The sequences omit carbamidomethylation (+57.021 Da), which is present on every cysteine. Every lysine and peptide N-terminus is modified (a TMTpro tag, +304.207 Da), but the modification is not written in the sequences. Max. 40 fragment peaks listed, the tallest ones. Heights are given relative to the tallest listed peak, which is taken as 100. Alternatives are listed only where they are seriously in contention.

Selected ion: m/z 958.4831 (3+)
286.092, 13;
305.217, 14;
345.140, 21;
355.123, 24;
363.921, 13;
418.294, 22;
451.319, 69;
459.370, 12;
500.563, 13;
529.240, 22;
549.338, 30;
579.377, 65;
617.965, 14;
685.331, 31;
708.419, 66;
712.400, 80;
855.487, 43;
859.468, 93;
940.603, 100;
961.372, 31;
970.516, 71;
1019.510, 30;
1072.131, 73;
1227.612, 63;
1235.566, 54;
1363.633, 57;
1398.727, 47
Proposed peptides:
* LMYFCTDQLGLEQDFEQK (prob. 99%)
Modifications: only the fixed ones
Formula: C116[13C]14H199N25[15N]4O39S2
Monoisotopic mass: 2872.4272 Da
Mass error: +0.1 ppm
Explained intensity: 63%
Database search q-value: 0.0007
Protein: Rho GTPase-activating protein 35 (ARHGAP35, Q9NRY4)
Protein's organism: Homo sapiens
Marked peaks: 345.140 [int TDQ] | 418.294 [b1] | 451.319 [y1] | 549.338 [b2] | 579.377 [y2] | 708.419 [y3] | 712.400 [b3] | 855.487 [y4] | 859.468 [b4] | 970.516 [y5] | 1227.612 [y7] | 1235.566 [b7] | 1363.633 [b8]

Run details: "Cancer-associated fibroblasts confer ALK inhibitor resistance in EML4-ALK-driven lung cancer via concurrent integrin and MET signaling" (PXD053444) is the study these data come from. Organism of origin: Homo sapiens. Urea lysis, reduction/alkylation, Lys-C digestion, TMTpro 16-plex labelling, pooling, high-pH reversed-phase fractionation into 24 concatenated fractions; nanoLC C18 120-min gradient, Q Exactive HF-X, top-20 DDA. The sample: run type: fraction series; extract: whole proteome (no phospho-enrichment); tmt channels: vehicle (DMSO) or ALK inhibitor (AL1), monoculture or coculture with fibroblasts, 4 replicates each; fraction: 17.